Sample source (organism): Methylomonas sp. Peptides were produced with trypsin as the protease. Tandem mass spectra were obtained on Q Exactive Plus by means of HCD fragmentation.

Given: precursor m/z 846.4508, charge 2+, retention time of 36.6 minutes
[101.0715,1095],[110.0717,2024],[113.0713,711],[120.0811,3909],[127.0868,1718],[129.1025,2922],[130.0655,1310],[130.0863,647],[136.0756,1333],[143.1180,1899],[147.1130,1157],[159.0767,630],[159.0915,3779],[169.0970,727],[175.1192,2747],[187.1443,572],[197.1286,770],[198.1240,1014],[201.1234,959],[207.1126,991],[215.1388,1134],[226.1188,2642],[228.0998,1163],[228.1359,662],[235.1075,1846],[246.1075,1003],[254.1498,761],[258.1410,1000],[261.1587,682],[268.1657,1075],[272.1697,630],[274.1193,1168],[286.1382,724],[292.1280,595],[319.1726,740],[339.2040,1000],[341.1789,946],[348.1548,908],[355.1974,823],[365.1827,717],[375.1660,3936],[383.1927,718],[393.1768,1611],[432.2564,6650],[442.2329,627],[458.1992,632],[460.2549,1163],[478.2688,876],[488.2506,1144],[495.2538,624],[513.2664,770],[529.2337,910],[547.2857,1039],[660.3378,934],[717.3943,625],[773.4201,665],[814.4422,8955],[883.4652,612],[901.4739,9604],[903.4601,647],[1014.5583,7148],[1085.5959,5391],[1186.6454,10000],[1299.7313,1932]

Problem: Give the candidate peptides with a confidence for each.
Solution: FSGTITALSPAVDLGSR 99%

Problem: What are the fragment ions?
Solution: y1 +R = 175.1192, y3 +GS = 319.1726, y4 +L = 432.2564, y5 +D = 547.2857, y7 +AV = 717.3943, y8 +P = 814.4422, y9 +S = 901.4739, y10 +L = 1014.5583, y11 +A = 1085.5959, y12 +T = 1186.6454, y13 +I = 1299.7313, b2 +FS = 235.1075, b3 +G = 292.1280, b4 +T = 393.1768, y9-H2O = 883.4652, y9-H2O^2 = 442.2329, b3-H2O = 274.1193, b4-H2O = 375.1660, b5-H2O = 488.2506, b7-H2O = 660.3378, b8-H2O = 773.4201, a2 = 207.1126, a4 = 365.1827, GT internal = 159.0767, PA internal = 169.0970, TI-CO internal = 187.1443, TI-H2O internal = 197.1286, LS internal = 201.1234, TI internal = 215.1388, SGT-H2O internal = 228.0998, SGT internal = 246.1075, PAV internal = 268.1657, AVD internal = 286.1382, SPAV internal = 355.1974, PAVD internal = 383.1927, immonium F = 120.0811

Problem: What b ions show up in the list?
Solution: b2, b3 and b4.

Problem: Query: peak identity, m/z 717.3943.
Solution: Ion: y7. m/z: 717.3943. Corresponds to the last 7 residues (AVDLGSR), charge 1+.